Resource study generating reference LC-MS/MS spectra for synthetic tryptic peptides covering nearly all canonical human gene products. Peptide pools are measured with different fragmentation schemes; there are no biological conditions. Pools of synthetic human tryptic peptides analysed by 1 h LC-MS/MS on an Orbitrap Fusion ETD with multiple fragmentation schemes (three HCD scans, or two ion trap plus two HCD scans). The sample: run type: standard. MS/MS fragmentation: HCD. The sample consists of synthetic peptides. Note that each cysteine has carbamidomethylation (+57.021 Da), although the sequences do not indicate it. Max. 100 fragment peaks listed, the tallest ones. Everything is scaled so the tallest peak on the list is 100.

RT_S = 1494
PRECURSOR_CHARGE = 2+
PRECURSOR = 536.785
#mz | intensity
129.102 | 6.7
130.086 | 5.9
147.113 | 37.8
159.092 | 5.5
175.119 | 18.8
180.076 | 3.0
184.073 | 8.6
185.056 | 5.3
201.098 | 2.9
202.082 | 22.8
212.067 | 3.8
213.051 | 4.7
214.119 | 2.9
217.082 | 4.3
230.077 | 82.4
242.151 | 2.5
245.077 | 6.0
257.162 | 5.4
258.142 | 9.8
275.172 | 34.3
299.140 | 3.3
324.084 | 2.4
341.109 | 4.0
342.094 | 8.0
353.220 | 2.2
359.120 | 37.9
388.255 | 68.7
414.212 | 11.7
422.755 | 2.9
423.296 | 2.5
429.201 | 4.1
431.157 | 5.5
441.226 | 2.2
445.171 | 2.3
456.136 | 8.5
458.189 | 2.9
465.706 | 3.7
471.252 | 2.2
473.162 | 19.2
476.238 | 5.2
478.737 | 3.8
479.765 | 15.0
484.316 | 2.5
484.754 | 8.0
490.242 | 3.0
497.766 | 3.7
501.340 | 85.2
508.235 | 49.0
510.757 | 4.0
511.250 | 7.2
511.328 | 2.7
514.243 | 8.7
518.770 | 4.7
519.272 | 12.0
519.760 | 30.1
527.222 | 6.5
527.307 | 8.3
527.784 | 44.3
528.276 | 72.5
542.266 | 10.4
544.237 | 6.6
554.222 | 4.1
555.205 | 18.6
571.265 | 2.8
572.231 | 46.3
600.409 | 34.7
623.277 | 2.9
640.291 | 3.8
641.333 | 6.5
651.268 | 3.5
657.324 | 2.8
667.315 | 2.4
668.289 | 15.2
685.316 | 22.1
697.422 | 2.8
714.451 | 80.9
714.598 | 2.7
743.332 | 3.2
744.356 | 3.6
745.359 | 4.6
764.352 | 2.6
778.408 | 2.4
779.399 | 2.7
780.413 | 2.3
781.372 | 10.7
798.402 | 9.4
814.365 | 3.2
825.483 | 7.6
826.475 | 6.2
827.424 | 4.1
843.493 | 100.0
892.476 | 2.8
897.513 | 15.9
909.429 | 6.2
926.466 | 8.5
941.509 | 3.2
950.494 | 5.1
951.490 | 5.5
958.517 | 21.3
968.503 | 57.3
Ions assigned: 147.113 = y1+; 275.172 = y2+; 388.255 = y3+; 501.340 = y4+; 600.409 = y5+; 714.451 = y6+; 843.493 = y7+; 958.517 = y8+; 479.765 = y8++; 230.077 = b2+; 359.120 = b3+; 473.162 = b4+; 572.231 = b5+; 685.316 = b6+; 798.402 = b7+; 926.466 = b8+; 129.102 = y1-H2O+; 130.086 = y1-NH3+; 257.162 = y2-H2O+; 258.142 = y2-NH3+; 484.316 = y4-NH3+; 697.422 = y6-NH3+; 825.483 = y7-H2O+; 826.475 = y7-NH3+; 471.252 = y8-NH3++; 212.067 = b2-H2O+; 213.051 = b2-NH3+; 341.109 = b3-H2O+; 342.094 = b3-NH3+; 456.136 = b4-NH3+; 554.222 = b5-H2O+; 555.205 = b5-NH3+; 668.289 = b6-NH3+; 781.372 = b7-NH3+; 909.429 = b8-NH3+; 202.082 = a2+; 445.171 = a4+; 544.237 = a5+; 657.324 = a6+; 527.784 = p-H2O++; 528.276 = p-NH3++; 214.119 = int. NV; 217.082 = int. DE-CO; 242.151 = int. LQ; 245.077 = int. DE; 458.189 = int. DENV
Best hit: NDENVILQK 99%
Elemental formula: C45H77N13O17
Calculated monoisotopic mass: 1071.5560 Da
Explained intensity: 72%
Backbone bonds with an ion: 8 of 8
Order not shown by the fragments: none